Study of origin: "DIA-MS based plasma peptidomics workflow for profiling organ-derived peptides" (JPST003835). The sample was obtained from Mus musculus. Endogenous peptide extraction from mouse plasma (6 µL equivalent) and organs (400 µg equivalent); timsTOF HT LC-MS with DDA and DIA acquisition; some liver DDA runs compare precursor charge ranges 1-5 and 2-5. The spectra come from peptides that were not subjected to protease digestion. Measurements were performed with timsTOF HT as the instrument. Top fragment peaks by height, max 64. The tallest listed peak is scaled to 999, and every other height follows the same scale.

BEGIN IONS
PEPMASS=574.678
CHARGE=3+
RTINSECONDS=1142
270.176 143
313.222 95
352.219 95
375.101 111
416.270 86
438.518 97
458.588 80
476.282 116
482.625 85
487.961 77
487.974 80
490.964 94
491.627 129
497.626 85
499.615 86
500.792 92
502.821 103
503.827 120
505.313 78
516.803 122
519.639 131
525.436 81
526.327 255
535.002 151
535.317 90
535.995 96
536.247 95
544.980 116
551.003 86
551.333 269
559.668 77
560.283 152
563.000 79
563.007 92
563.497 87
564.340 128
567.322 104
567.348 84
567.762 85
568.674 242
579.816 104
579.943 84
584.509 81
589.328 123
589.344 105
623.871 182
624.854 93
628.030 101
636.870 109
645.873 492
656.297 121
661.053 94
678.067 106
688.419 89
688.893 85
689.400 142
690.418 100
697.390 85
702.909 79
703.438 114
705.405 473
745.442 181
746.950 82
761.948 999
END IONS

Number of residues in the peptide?
Peptide length = 15 residues.

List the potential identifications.
AKLYLTNSKQTKLLT (secure)

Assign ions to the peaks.
313.22 (b3+), 352.22 (y6++), 416.27 (y7++), 476.28 (b4+), 516.80 (y9++), 567.32 (y10++), 568.67 (prec-H2O+++), 623.87 (y11++), 624.85 (b11++), 688.89 (b12++), 689.40 (b12++ isotope), 690.42 (b6+), 703.44 (y6+), 705.41 (y12++), 745.44 (b13++), 761.95 (y13++)